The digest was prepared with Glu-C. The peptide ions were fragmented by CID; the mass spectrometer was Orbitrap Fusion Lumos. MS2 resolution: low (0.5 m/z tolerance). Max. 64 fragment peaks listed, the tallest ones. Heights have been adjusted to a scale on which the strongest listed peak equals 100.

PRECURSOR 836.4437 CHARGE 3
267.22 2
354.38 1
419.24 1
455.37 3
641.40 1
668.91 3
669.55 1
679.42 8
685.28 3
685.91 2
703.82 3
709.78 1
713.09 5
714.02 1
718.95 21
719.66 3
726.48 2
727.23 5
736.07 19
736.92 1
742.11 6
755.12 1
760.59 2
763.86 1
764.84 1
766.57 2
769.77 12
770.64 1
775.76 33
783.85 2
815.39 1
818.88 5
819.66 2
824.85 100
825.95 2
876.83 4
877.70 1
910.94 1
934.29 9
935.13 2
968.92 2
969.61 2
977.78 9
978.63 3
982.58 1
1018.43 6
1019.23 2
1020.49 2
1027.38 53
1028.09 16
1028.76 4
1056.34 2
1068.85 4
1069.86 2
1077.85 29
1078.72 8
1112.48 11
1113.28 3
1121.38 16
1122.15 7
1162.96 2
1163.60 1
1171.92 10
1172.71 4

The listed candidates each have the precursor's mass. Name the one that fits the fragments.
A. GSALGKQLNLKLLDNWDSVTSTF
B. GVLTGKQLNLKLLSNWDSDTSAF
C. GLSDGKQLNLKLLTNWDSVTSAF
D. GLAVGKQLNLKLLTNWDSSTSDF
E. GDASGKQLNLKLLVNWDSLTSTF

A (GSALGKQLNLKLLDNWDSVTSTF). Counting the matched b and y ions gives 19 for A, 3 for B, 3 for C, 2 for D and 12 for E.

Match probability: 0.99
Annotated peaks: {"y2": 267.22, "y4": 455.37, "b13(2+)": 668.91, "b20(3+)": 718.95, "b14(2+)": 726.48, "b22-H2O(3+) or b22-NH3(3+)": 775.76, "b17(2+)": 934.29, "b18(2+)": 977.78, "b19(2+)": 1027.38, "b20(2+)": 1077.85, "b21-H2O(2+) or b21-NH3(2+)": 1112.48, "b21(2+)": 1121.38, "b22(2+)": 1171.92}